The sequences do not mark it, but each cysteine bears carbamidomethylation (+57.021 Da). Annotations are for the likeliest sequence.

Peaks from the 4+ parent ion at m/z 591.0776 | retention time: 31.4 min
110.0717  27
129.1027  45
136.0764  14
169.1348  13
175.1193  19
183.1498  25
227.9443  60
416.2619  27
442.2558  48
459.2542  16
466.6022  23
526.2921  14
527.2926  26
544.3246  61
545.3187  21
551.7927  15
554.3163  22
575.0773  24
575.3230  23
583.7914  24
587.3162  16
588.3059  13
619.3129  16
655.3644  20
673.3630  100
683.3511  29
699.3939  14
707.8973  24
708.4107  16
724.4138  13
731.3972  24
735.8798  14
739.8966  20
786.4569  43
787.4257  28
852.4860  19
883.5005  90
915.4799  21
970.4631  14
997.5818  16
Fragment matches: {"y1 +R": 175.1193, "y3 +QI": 416.2619, "y4 +Q": 544.3246, "y5 +E": 673.3630, "y6 +L": 786.4569, "y7 +P": 883.5005, "y7++": 442.2558, "y18++++": 554.3163, "b6": 787.4257, "b7 +Q": 915.4799, "b9++ +HN": 583.7914, "b10++ +A": 619.3129, "b11++ +K": 683.3511, "b12++ +L": 739.8966, "y4-NH3": 527.2926, "y5-H2O": 655.3644, "b12-NH3++": 731.3972, "prec-CH4SO++++": 575.0773, "H immonium": 110.0717, "prec-CH4SO++++ M+1": 575.3230}
Call: M(ox)LQRIEQHNAKLPLEQQIR
Certainty: 99%
Modified residues: oxidation on M1
Elemental formula: C101H173N33O30S
Intensity explained: 63%
Bond coverage: 12 of 18
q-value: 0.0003
From protein: Ketohexokinase isoform X1 (Khk, A0AAX6SLF3)
Species: Heterocephalus glaber

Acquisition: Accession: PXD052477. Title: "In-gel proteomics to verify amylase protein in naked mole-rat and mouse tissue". The study's record names Mus musculus and Heterocephalus glaber. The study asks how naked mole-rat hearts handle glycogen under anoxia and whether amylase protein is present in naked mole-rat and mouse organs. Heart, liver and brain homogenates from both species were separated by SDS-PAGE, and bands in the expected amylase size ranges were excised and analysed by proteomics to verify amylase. Sample details: extract: in-gel tryptic digest. Digestion enzyme: trypsin. For these measurements the instrument was Orbitrap Exploris 480 and fragmentation was done by HCD.